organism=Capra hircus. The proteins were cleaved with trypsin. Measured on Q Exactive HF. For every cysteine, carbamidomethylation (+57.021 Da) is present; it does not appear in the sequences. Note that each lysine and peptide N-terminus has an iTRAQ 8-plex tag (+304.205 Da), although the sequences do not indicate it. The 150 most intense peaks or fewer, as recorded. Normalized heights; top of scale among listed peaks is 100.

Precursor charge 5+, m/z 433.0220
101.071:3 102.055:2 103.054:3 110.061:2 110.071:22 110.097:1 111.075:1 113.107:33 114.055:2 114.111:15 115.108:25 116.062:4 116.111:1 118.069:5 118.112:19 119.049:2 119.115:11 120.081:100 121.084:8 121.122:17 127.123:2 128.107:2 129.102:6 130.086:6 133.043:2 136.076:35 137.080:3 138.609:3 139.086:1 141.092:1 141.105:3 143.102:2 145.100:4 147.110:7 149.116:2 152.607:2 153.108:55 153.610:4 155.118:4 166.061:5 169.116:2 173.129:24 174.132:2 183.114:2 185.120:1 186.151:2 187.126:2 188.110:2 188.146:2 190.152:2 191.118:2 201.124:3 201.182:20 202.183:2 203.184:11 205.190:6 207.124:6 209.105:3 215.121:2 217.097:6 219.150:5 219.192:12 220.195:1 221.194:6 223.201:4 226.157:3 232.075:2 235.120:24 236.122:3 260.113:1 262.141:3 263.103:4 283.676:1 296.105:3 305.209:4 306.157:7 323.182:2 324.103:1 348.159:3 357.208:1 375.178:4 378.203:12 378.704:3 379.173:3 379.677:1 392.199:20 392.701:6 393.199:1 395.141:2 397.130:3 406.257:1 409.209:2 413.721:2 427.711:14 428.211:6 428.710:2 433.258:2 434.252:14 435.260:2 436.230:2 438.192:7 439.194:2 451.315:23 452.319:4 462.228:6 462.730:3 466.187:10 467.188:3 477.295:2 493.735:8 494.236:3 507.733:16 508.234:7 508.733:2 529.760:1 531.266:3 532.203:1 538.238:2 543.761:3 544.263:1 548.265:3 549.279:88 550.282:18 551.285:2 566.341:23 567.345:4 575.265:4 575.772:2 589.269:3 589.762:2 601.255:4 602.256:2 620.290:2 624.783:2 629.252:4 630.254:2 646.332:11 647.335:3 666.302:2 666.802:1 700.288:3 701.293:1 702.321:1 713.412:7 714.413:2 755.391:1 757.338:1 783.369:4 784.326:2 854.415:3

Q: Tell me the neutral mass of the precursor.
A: That works out to 2160.074 Da: (m/z − 1.00728) × 5.

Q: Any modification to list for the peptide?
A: No.

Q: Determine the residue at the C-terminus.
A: Lysine [K].

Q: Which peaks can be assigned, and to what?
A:
451.32,y1
566.34,y2
283.68,y2²⁺
713.41,y3
357.21,y3²⁺
549.28,b2
646.33,b3
392.20,b4²⁺
507.73,b6²⁺
589.27,b7²⁺
624.78,b8²⁺
531.27,b2-H2O
666.30,b9-H2O²⁺
406.26,a1
173.13,internal-TV-CO
201.12,internal-TV
207.12,internal-PH-CO
232.08,internal-AC
235.12,internal-PH
263.10,internal-FD
306.16,internal-PHA
466.19,internal-PHAC
629.25,internal-PHACY
700.29,internal-PHACYA
102.06,Imm-E
110.07,Imm-H
133.04,Imm-C(cam)
136.08,Imm-Y
305.21,cleaved tag
113.11,reporter
114.11,reporter
115.11,reporter
116.11,reporter
118.11,reporter
119.12,reporter
121.12,reporter
111.08,Imm-H+i
137.08,Imm-Y+i
174.13,internal-TV-CO+i
236.12,internal-PH+i
392.70,b4²⁺+i
393.20,b4²⁺+2i
452.32,y1+i
467.19,internal-PHAC+i
508.23,b6²⁺+i
508.73,b6²⁺+2i
550.28,b2+i
551.29,b2+2i
567.35,y2+i
630.25,internal-PHACY+i
647.34,b3+i
666.80,b9-H2O²⁺+i
701.29,internal-PHACYA+i
714.41,y3+i

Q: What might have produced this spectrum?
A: EDPHACYATVFDK
Estimated probability: 99%
Alternative assignments: -

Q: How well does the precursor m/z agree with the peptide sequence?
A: Calculation gives m/z 433.0227, hence an error of -1.6 ppm.

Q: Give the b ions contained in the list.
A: b2, b3, b4, b6, b7 and b8.

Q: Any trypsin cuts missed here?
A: No, none.

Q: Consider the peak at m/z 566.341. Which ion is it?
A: Ion: y2. m/z: 566.341. Corresponds to the last 2 residues (DK), charge 1+.